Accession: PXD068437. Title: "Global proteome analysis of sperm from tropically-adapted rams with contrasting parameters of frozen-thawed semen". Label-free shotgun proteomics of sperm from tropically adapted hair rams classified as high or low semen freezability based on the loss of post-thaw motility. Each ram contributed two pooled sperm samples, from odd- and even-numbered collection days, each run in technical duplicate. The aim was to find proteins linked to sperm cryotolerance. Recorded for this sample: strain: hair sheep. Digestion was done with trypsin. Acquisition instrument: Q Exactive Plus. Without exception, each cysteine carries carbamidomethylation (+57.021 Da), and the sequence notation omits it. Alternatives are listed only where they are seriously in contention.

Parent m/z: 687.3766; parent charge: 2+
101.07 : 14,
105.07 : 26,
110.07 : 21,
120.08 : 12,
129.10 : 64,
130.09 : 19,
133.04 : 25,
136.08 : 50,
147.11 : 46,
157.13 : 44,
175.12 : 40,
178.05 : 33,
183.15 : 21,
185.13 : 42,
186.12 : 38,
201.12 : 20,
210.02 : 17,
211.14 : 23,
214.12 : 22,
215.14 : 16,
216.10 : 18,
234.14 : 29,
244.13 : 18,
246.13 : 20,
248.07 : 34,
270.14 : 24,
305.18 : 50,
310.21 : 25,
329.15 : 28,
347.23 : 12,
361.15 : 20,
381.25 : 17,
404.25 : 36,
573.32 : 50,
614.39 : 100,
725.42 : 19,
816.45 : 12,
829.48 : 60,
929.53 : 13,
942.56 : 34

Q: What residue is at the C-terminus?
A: K, lysine.

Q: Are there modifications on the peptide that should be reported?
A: No, none to report.

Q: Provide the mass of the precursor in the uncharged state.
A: 1372.739 Da, which is the difference m/z − 1.00728 multiplied by 2.

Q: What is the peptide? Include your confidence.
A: LASCLSQPIVASK
Probability correct: 0.99

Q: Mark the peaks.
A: 614.39 -> y6+, 129.10 -> y1-H2O+, 829.48 -> y8+, 305.18 -> y3+, 147.11 -> y1+, 157.13 -> a2+, 185.13 -> b2+, 404.25 -> y4+, 942.56 -> y9+, 234.14 -> y2+, 133.04 -> Imm-C(cam), 310.21 -> internal PIV, 361.15 -> internal SCL, 130.09 -> y1-NH3+, 725.42 -> y7-NH3+, 381.25 -> internal PIVA, 101.07 -> Imm-Q

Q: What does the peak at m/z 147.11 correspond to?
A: m/z: 147.11 | Ion: y1+ | Description: the last residue (K), charge 1+